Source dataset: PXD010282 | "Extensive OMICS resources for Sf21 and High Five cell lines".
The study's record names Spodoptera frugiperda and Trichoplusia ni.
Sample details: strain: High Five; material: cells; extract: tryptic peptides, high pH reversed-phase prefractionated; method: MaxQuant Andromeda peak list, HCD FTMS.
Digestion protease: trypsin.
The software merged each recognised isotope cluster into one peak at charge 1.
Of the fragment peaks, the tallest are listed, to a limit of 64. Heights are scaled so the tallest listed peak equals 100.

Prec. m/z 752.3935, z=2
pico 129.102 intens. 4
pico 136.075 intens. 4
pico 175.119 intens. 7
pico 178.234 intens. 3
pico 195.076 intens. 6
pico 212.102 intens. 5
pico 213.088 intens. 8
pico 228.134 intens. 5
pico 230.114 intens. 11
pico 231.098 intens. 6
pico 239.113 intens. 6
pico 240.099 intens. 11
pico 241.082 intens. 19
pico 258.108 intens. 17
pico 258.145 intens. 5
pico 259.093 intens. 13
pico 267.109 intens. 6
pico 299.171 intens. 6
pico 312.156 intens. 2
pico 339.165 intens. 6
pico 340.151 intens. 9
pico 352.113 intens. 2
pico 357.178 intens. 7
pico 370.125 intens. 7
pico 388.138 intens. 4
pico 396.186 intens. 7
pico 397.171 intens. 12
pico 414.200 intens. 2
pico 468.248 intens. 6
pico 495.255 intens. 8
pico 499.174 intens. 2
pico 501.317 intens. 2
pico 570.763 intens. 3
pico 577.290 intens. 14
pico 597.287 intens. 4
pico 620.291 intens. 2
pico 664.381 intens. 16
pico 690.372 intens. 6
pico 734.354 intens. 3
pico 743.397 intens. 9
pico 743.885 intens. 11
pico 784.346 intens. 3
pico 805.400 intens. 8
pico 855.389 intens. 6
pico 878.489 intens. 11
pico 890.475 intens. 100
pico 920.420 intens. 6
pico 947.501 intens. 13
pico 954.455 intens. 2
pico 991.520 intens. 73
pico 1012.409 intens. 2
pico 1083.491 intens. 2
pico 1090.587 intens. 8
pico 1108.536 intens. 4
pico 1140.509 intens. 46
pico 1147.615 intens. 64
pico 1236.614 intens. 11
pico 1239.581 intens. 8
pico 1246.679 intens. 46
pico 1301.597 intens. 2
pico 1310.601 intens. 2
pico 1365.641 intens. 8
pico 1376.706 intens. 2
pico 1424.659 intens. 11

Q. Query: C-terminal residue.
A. Residue: arginine (R).

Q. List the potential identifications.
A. QEVGVTPEYAALAR - 0.99

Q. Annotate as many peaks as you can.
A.
* 136.08 = Imm-Y
* 175.12 = y1
* 230.11 = a2
* 240.10 = b2-H2O
* 241.08 = b2-NH3
* 258.11 = b2
* 258.15 = int(GVT)
* 339.17 = b3-H2O
* 340.15 = b3-NH3
* 357.18 = b3
* 396.19 = b4-H2O
* 397.17 = b4-NH3
* 414.20 = b4
* 495.26 = b5-H2O
* 501.32 = y5
* 597.29 = b6-NH3
* 664.38 = y6
* 743.40 = parent-H2O++
* 743.89 = parent-NH3++
* 890.48 = y8
* 991.52 = y9
* 1090.59 = y10
* 1147.62 = y11
* 1246.68 = y12

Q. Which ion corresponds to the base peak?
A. The peak at m/z 890.475 belongs to y8, i.e. the last 8 residues (PEYAALAR), charge 1+.

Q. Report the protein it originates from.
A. Protein croquemort-like (LOC113497455, A0A7E5VXG9, Trichoplusia ni), residues 426 to 439.

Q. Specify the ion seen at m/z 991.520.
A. The peak at m/z 991.520 is assigned to y9, which represents the last 9 residues (TPEYAALAR), charge 1+.